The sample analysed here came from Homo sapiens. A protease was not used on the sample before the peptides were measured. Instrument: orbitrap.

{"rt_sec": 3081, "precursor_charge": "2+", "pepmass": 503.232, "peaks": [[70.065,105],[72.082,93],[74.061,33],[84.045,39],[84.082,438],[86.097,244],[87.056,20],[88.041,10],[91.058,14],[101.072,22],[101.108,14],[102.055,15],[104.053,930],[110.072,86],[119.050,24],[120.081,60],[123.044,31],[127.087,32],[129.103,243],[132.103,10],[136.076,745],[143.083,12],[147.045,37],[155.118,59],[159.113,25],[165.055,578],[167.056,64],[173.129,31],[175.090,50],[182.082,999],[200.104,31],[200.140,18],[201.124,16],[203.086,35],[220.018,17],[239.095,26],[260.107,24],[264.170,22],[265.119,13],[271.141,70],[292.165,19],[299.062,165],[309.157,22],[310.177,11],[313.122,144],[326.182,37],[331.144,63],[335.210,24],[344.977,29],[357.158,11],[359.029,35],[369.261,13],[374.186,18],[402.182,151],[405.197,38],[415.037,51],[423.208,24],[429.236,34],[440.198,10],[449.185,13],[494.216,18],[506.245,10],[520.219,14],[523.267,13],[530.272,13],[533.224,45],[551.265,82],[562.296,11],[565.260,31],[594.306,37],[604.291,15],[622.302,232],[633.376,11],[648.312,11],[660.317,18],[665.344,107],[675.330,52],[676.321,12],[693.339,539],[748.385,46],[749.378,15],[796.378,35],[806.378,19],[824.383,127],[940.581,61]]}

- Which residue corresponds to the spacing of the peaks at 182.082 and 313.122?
  The residue matching the gap of 131.040 is methionine (M), residue mass 131.040.

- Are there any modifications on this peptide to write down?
  No, none to report.

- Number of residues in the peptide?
  Peptide length = 9 residues.

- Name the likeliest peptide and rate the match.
  KYMGAAAMY (confident)

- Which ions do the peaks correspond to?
  * 84.082 = imm K-NH3
* 101.108 = a1
* 104.053 = imm M
* 136.076 = imm Y
* 143.083 = AA internal
* 175.090 = AM-CO internal
* 182.082 = y1
* 200.104 = GAA internal
* 203.086 = AM internal
* 260.107 = MGA internal
* 264.170 = a2
* 271.141 = GAAA internal
* 292.165 = b2
* 313.122 = y2
* 331.144 = MGAA internal
* 405.197 = b3-H2O
* 423.208 = b3
* 523.267 = a5
* 551.265 = b5
* 594.306 = a6
* 604.291 = b6-H2O
* 622.302 = b6
* 665.344 = a7
* 675.330 = b7-H2O
* 693.339 = b7
* 806.378 = b8-H2O
* 824.383 = b8

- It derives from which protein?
  Prostaglandin E synthase 2 (PTGES2, Q9H7Z7), residues 279 to 287.

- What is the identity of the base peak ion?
  The signal at m/z 182.082 is annotated y1: the last residue (Y), charge 1+.

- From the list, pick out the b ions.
  b2, b3, b5, b6, b7 and b8.